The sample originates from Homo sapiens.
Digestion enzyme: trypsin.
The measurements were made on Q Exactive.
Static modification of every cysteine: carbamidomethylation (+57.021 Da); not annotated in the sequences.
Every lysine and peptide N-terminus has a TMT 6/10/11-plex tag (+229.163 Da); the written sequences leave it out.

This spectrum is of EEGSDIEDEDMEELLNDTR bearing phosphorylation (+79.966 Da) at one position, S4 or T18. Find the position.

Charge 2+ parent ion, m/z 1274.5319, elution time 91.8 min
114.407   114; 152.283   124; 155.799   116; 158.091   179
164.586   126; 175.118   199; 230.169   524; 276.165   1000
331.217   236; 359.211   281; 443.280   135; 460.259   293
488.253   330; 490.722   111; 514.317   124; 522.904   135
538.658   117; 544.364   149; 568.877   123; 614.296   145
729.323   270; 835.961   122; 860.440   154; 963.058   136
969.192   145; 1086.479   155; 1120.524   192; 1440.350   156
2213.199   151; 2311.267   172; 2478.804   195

A modification at S4 accounts for y2 at 276.165, y7 at 860.440 and y9 at 1120.524, whereas one at T18 does not. The site is S4, that is, EEGS[Phospho]DIEDEDMEELLNDTR.

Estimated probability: 99%
Ion assignments: 158.091 y1-NH3, 175.118 y1, 230.169 cleaved tag, 276.165 y2, 331.217 a1, 359.211 b1, 460.259 a2, 488.253 b2, 614.296 b4-H3PO4, 729.323 b5-H3PO4, 860.440 y7, 1086.479 b8-H3PO4, 1120.524 y9